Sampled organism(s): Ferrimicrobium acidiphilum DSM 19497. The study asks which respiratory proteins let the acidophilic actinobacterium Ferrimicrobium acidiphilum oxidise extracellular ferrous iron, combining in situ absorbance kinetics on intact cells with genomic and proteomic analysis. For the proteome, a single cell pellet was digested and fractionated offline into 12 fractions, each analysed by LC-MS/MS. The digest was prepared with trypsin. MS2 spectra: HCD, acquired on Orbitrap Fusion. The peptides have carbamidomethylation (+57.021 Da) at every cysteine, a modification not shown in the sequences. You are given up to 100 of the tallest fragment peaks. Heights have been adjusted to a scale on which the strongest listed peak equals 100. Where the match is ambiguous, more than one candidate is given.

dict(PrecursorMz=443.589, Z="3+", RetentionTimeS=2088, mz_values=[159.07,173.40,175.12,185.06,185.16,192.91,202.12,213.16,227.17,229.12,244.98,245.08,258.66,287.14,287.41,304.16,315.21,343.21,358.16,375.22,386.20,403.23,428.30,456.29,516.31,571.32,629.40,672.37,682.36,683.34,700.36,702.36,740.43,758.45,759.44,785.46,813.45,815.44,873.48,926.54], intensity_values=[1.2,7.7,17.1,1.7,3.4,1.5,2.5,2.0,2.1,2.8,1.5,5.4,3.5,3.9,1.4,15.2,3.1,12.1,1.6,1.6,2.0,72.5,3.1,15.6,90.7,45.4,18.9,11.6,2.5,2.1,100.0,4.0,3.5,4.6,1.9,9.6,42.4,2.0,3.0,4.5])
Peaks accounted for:
- 175.12: y1
- 185.16: int(VL-CO)
- 202.12: y3^2+
- 213.16: int(VL)
- 227.17: int(LL)
- 229.12: int(LD)
- 245.08: int(DE)
- 258.66: y4^2+
- 287.14: y2-NH3
- 304.16: y2
- 315.21: a3
- 343.21: b3
- 386.20: y3-NH3
- 403.23: y3
- 456.29: b4
- 516.31: y4
- 571.32: b5
- 629.40: y5
- 672.37: a6
- 682.36: b6-H2O
- 700.36: b6
- 740.43: y6-H2O
- 758.45: y6
- 785.46: a7
- 813.45: b7
- 926.54: b8
ID: RSVLDELLVER
How sure: near certain
Close rivals: nothing close
PTMs: none
Chemical formula: C57H101N17O19
Matched intensity: 94%
Cleavages seen: 8 of 10
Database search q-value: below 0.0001
Species: Ferrimicrobium acidiphilum
Order not fixed by the main ion series: R1-V3